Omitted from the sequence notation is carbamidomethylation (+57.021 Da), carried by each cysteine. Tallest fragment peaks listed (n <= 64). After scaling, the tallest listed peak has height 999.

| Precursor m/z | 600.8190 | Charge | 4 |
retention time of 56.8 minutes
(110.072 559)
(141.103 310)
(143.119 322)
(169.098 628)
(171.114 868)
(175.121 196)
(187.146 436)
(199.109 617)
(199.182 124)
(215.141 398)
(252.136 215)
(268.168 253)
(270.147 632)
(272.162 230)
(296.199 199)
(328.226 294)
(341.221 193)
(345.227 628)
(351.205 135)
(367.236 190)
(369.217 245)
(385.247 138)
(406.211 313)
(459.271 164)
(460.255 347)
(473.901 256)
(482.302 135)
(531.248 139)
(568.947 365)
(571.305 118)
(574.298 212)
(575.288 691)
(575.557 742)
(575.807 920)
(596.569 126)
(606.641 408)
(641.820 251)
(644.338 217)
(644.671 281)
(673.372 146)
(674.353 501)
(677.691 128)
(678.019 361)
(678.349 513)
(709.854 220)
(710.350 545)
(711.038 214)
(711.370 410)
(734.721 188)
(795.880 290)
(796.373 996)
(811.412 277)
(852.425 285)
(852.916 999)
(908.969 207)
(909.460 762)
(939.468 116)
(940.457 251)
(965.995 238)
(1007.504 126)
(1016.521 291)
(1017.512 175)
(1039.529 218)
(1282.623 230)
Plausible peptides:
1. TPAVTLLLGDHGWVEHVDN[+0.9840]GIR - 99%
Molecular formula: C107H166N30O33
From protein: tRNA wybutosine-synthesizing protein 2 homolog (TRMT12, Q53H54)
Protein positions: 186-207
Annotated peaks: 110.072 (imm H) | 141.103 (internal PA-CO) | 169.098 (internal PA) | 171.114 (a2) | 175.121 (y1) | 187.146 (internal TL-CO) | 199.109 (b2) | 215.141 (internal TL) | 252.136 (b3-H2O) | 268.168 (internal PAV) | 270.147 (b3) | 272.162 (internal AVT) | 328.226 (internal TLL) | 341.221 (a4) | 345.227 (y3) | 351.205 (b4-H2O) | 369.217 (b4) | 385.247 (internal AVTL) | 406.211 (y7++) | 460.255 (y4) | 473.901 (y12+++) | 482.302 (internal PAVTL) | 531.248 (y14+++) | 568.947 (y15+++) | 575.288 (y5) | 575.557 (y21++++) | 575.807 (y21++++ 13C) | 596.569 (p-NH3++++) | 606.641 (y16+++) | 641.820 (y11++) | 644.338 (y17+++) | 644.671 (y17+++ 13C) | 674.353 (y6) | 678.019 (y18+++) | 678.349 (y18+++ 13C) | 710.350 (y12++) | 711.038 (y19+++) | 711.370 (y19+++ 13C) | 734.721 (y20+++) | 796.373 (y14++) | 811.412 (y7) | 852.916 (y15++) | 909.460 (y16++) | 940.457 (y8) | 965.995 (y17++) | 1016.521 (y18++) | 1039.529 (y9) | 1282.623 (y11)

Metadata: Sample organism: Homo sapiens. Digestion was done with trypsin. Fragmentation by HCD.